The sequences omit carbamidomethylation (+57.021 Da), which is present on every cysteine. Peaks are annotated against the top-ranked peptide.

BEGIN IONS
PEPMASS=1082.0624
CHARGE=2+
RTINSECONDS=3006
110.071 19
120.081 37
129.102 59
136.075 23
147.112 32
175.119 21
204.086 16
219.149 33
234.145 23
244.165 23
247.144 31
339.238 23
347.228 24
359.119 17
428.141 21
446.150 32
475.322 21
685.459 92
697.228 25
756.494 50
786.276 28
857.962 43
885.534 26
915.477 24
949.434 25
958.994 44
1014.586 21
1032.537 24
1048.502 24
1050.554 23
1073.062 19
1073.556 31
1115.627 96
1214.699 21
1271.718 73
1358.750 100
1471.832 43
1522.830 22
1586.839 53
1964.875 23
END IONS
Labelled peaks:
120.081,imm(F)
129.102,y1-H2O
147.112,y1
219.149,a2
234.145,y2
247.144,b2
339.238,int. PLK
347.228,y3
359.119,int. N(deam)GAD
475.322,y4
685.459,y6
756.494,y7
857.962,y17²⁺
885.534,y8
915.477,y18²⁺
949.434,b10
958.994,y19²⁺
1014.586,y9
1032.537,y20²⁺
1048.502,b11
1073.062,parent-H2O²⁺
1073.556,parent-NH3²⁺
1115.627,y10
1214.699,y11
1271.718,y12
1358.750,y13
1471.832,y14
First choice: VFSN(deam)GADLSGVTEEAPLKLSK (99%)
Mods: deamidation on N4; Mass error: -0.2 ppm; Share of listed intensity explained: 76%; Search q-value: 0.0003; Taxon: Homo sapiens; Measured neutral mass: 2162.110 Da; Order taken from the database: G5-D7, P16-L17

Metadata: The biological source of the sample is Homo sapiens. Conditions of this sample: material: right atrium biopsy; clinical group: mitral valve regurgitation; fraction: 11. Proteolytic enzyme: trypsin. The spectra come from Q Exactive, and fragmentation was by HCD.